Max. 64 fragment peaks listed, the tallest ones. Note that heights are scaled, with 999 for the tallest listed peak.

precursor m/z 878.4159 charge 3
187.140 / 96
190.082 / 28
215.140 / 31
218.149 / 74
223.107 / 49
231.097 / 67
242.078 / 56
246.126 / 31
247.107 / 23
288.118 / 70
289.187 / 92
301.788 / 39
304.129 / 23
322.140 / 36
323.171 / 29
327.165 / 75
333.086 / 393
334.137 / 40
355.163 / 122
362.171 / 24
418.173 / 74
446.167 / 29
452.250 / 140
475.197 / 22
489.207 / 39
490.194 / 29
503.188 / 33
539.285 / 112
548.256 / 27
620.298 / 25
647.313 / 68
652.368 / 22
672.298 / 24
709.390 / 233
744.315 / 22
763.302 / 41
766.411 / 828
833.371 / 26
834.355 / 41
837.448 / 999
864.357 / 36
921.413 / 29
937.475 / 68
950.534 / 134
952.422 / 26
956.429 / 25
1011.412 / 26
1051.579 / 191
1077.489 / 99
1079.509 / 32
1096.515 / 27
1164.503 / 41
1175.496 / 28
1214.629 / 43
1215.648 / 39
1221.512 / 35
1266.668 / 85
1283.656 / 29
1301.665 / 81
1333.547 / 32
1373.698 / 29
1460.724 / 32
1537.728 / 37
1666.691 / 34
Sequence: GDC[Carbamidomethyl]IGPYTFYSASYTIAGGLSYAAK
Certainty: confident
Close rivals: n/a
Chemical formula: C120H173N27O38S
Theoretical neutral mass: 2632.2156 Da
Precursor error: +3.9 ppm
Explained intensity: 68%
Cleavages seen: 18 of 24
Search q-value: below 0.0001
Measured neutral mass: 2632.226 Da
Order not fixed by the main ion series: G1-C3, P6-Y7, Y10-A12, A24-K25
Assigned peaks:
837.45 → y9
766.41 → y8
333.09 → b3
709.39 → y7
1051.58 → y11
452.25 → y4
950.53 → y10
539.29 → y5
289.19 → y3
1301.67 → y13
418.17 → a4
218.15 → y2
1214.63 → y12
763.30 → b7
322.14 → YSA internal
864.36 → b8
503.19 → b5
215.14 → TI internal
446.17 → b4
1283.66 → y13-H2O
1011.41 → b9
362.17 → PYT internal
304.13 → YSA-H2O internal
475.20 → a5
652.37 → y6

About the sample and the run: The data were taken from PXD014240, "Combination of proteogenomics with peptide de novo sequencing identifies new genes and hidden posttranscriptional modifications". Sampled organism(s): Sordaria macrospora. The sample: strain: R19027 (wild type); genotype: wild type; genome: PRJNA391581; material: mycelium; time: 7 days; medium: BMM liquid medium; method: trypsin digestion, pH 8. Enzyme used for proteolysis: trypsin.